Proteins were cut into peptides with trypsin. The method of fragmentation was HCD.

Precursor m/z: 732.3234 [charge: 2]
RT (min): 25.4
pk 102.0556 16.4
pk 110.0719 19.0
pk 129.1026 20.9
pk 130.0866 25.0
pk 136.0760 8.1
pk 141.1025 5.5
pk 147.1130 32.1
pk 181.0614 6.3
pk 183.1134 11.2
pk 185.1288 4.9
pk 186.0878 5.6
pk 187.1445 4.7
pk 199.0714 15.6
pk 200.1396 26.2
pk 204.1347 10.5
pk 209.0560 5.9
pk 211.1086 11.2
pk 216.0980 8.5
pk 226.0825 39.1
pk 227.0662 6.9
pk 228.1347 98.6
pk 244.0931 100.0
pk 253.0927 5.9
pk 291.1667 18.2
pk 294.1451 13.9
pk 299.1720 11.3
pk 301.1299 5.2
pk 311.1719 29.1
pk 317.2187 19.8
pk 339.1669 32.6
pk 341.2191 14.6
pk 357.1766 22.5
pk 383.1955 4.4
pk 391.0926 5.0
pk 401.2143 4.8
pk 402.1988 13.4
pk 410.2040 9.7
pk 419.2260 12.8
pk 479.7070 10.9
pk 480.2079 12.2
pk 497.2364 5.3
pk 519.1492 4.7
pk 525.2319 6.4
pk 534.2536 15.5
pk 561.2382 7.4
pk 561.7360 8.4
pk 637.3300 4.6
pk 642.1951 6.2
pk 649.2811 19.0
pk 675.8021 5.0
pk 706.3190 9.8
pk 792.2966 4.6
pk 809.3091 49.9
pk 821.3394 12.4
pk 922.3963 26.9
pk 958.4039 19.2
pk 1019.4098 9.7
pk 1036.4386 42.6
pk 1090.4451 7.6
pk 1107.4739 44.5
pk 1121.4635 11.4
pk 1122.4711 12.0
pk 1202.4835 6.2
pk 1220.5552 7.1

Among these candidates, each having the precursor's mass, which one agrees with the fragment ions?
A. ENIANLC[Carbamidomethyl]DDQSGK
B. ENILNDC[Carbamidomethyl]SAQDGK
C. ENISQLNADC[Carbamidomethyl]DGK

A. The b and y ion matches total 13 for A, 6 for B and 6 for C.

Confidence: strong, 90%
Explained peaks: y1 = 147.1130, y2 = 204.1347, y3 = 291.1667, y4 = 419.2260, y5 = 534.2536, y6 = 649.2811, y7 = 809.3091, y8 = 922.3963, y9 = 1036.4386, y10 = 1107.4739, y11 = 1220.5552, b2 = 244.0931, b3 = 357.1766, y1-H2O = 129.1026, y1-NH3 = 130.0866, y4-H2O = 401.2143, y4-NH3 = 402.1988, y9-NH3 = 1019.4098, y10-NH3 = 1090.4451, b2-H2O = 226.0825, b2-NH3 = 227.0662, b3-H2O = 339.1669, b4-H2O = 410.2040, b5-NH3 = 525.2319, b6-H2O = 637.3300, a1 = 102.0556, a2 = 216.0980, internal-IA = 185.1288, internal-AN = 186.0878, internal-NI-CO = 200.1396, internal-NI = 228.1347, internal-NIA = 299.1720, internal-C[Carbamidomethyl]DD = 391.0926, internal-C[Carbamidomethyl]DDQ = 519.1492